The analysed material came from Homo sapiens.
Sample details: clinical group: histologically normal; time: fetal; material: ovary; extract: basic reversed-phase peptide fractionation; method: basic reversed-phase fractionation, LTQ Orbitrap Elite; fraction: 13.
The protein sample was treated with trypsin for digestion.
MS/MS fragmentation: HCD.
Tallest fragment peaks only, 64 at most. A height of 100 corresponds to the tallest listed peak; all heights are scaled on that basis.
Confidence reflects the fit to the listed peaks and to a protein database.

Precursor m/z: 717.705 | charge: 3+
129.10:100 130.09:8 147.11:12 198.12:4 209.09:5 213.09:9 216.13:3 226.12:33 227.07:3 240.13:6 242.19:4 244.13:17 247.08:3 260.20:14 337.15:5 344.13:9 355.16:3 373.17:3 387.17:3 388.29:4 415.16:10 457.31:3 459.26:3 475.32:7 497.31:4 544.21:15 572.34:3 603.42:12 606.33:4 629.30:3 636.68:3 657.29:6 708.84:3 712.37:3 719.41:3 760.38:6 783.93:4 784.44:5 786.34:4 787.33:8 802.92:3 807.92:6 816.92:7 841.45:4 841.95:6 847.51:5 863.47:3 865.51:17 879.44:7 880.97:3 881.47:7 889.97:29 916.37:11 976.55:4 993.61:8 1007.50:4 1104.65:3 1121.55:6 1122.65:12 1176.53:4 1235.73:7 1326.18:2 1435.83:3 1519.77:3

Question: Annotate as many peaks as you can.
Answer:
* 129.10 = y1-H2O
* 130.09 = y1-NH3
* 147.11 = y1
* 227.07 = b2-H2O
* 242.19 = y2-H2O
* 260.20 = y2
* 344.13 = internal PDM
* 355.16 = b3-H2O
* 373.17 = b3
* 388.29 = y3
* 415.16 = internal PDMA
* 457.31 = y4-H2O
* 459.26 = internal DKSK
* 475.32 = y4
* 497.31 = y8++
* 544.21 = internal PDMAE
* 603.42 = y5
* 783.93 = y13++
* 784.44 = y13++ isotope
* 787.33 = b7
* 841.45 = y14++
* 841.95 = y14++ isotope
* 847.51 = y7-H2O
* 865.51 = y7
* 880.97 = y15-H2O++
* 881.47 = y15-H2O++ isotope
* 889.97 = y15++
* 916.37 = b8
* 993.61 = y8
* 1104.65 = y9-H2O
* 1122.65 = y9
* 1235.73 = y10

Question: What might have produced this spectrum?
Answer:
1. [Acetyl]-SDKPDMAEIEKFDKSKLK [firm]

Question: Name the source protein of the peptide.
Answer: Thymosin beta-4 (TMSB4X, P62328), residues 2 to 19.